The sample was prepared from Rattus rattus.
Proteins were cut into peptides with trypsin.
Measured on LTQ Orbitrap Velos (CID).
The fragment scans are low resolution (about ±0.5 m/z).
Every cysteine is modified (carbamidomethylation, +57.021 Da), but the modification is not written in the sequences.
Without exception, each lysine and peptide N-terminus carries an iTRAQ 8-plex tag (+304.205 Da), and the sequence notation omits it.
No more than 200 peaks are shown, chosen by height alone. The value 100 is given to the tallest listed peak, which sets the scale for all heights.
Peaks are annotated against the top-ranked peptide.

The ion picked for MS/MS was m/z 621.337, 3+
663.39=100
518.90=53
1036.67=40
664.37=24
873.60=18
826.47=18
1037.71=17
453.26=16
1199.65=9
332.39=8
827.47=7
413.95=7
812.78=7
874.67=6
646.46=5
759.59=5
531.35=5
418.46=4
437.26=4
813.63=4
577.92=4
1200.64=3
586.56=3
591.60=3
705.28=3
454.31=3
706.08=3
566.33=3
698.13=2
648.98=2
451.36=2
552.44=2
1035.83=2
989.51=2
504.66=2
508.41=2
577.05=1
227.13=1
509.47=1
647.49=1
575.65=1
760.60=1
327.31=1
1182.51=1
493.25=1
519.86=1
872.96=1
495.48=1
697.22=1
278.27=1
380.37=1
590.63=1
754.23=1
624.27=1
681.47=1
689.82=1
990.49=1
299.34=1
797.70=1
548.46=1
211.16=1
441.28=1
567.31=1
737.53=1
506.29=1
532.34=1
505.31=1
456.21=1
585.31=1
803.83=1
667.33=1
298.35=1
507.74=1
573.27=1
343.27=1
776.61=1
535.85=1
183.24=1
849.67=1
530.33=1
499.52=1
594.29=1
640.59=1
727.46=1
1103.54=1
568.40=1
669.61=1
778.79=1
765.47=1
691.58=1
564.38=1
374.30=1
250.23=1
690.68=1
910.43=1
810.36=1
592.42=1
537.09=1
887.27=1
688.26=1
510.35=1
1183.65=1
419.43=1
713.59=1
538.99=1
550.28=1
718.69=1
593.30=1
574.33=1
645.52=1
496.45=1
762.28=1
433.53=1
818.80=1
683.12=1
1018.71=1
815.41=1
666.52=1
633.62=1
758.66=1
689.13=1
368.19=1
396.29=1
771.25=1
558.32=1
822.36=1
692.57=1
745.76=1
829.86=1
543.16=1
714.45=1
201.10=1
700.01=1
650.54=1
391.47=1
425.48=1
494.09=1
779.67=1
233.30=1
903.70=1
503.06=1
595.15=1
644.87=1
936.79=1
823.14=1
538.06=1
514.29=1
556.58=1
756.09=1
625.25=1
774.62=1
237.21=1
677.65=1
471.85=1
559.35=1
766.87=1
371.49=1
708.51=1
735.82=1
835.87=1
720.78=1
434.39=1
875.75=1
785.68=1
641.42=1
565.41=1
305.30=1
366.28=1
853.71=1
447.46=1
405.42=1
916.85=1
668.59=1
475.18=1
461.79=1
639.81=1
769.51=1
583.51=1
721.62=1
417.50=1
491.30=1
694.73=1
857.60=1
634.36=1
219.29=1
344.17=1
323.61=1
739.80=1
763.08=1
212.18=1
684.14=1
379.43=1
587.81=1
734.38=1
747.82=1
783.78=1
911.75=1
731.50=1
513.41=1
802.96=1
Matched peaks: 332.39 y6^2 | 413.95 y7^2 | 418.46 b1 | 419.43 b1 M+1 | 453.26 y4 | 454.31 y4 M+1 | 518.90 b6^2 | 531.35 b2 | 532.34 b2 M+1 | 566.33 y5 | 567.31 y5 M+1 | 591.60 b7-H2O^2 | 646.46 b3 | 647.49 b3 M+1 | 648.98 b8^2 | 663.39 y6 | 664.37 y6 M+1 | 759.59 b4 | 760.60 b4 M+1 | 826.47 y7 | 827.47 y7 M+1 | 873.60 b5 | 874.67 b5 M+1 | 1036.67 b6 | 1037.71 b6 M+1 | 1199.65 b7 or y10-NH3
Candidate peptides:
#1 IIDINYYPIPEAH (99%)
Modified residues: only the fixed ones
Theoretical neutral mass: 1860.9929 Da
Backbone bonds with an ion: 9 of 12
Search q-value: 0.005
Measured neutral mass: 1860.989 Da
Stretches of unproven order: P10-H13